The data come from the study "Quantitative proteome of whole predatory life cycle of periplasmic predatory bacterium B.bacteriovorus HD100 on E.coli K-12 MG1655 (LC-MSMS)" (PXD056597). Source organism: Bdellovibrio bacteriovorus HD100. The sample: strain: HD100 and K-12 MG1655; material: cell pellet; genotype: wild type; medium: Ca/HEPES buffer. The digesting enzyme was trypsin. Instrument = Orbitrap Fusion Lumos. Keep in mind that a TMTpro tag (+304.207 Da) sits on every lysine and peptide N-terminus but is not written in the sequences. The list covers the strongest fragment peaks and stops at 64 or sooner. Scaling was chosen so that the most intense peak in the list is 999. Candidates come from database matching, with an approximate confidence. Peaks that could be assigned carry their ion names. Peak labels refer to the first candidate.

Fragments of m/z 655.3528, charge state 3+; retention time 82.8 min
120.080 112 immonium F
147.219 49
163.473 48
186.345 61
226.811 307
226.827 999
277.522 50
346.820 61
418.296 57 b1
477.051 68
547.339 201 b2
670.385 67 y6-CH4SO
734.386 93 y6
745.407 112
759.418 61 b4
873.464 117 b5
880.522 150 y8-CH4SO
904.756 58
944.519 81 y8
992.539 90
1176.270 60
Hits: {"IEPDNFPIVIEM(+15.99)AR": 0.90}
PTMs: oxidation on M12; Molecular formula: C82[13C]7H143N19[15N]2O26S; Monoisotopic mass: 1963.0409 Da; Error: -2.2 ppm; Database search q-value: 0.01; Observed mass: 1963.037 Da; Residues whose order the peaks leave open: P3-D4, P7-I8, V9-R14